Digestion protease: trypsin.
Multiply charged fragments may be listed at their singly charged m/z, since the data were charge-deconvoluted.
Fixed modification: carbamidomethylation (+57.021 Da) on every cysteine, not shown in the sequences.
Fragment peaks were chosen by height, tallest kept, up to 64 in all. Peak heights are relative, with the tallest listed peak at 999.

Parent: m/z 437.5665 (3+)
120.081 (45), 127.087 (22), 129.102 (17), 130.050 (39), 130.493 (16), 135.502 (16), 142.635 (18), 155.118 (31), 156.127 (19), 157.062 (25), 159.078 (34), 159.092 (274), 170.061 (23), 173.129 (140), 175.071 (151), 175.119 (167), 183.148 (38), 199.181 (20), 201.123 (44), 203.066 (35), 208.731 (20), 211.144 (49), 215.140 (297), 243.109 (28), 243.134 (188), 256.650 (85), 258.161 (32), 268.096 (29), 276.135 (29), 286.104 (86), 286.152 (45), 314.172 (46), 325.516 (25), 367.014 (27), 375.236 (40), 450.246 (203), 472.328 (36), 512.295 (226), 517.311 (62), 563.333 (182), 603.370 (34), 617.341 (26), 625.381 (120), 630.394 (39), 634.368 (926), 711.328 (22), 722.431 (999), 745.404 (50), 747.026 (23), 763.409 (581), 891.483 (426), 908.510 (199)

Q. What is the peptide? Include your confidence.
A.
1) DSTVWPLHSLR, probability 0.99

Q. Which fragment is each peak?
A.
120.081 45 ?
127.087 22 ?
129.102 17 ?
130.050 39 ?
130.493 16 ?
135.502 16 ?
142.635 18 ?
155.118 31 ?
156.127 19 ?
157.062 25 ?
159.078 34 ?
159.092 274 imm W
170.061 23 ?
173.129 140 TV-CO internal
175.071 151 a2
175.119 167 y1
183.148 38 PL-CO internal
199.181 20 ?
201.123 44 TV internal
203.066 35 b2
208.731 20 ?
211.144 49 PL internal
215.140 297 ?
243.109 28 ?
243.134 188 ?
256.650 85 y4^2+
258.161 32 ?
268.096 29 ?
276.135 29 ?
286.104 86 b3-H2O
286.152 45 ?
314.172 46 ?
325.516 25 ?
367.014 27 ?
375.236 40 y3
450.246 203 ?
472.328 36 ?
512.295 226 y4
517.311 62 ?
563.333 182 ?
603.370 34 ?
617.341 26 ?
625.381 120 y5
630.394 39 ?
634.368 926 ?
711.328 22 ?
722.431 999 y6
745.404 50 ?
747.026 23 ?
763.409 581 ?
891.483 426 y7-NH3
908.510 199 y7

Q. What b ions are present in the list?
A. b2.

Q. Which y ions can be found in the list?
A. y1, y3, y4, y5, y6 and y7.

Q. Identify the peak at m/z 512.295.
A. m/z 512.295 is identified as y4, representing the last 4 residues (HSLR), charge 1+.